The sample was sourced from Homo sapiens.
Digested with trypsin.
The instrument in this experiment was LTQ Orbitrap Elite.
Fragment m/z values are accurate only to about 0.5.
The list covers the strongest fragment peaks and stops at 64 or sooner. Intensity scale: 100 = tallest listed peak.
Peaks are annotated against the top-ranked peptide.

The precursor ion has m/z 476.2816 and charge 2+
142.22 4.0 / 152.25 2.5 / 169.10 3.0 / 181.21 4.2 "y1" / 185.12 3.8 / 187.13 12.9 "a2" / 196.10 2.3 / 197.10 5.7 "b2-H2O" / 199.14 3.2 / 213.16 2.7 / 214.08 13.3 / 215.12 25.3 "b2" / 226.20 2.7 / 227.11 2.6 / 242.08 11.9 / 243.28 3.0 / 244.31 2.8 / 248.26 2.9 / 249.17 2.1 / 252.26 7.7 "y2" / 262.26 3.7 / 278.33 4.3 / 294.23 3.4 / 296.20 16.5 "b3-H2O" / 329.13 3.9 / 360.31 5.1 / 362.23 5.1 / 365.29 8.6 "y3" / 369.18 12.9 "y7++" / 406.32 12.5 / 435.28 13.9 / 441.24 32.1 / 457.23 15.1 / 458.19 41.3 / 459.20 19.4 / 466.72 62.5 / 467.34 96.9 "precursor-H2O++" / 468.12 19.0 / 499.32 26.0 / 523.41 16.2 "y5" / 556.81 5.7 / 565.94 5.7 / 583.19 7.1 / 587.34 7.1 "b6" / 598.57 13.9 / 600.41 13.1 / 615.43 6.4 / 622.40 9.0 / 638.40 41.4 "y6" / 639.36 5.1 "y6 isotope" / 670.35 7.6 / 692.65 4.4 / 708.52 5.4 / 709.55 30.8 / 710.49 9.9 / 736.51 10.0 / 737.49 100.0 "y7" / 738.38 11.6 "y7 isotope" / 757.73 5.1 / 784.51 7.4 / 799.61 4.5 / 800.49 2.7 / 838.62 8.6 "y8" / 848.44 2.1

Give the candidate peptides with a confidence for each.
LTVDSAIAR(+6) - secure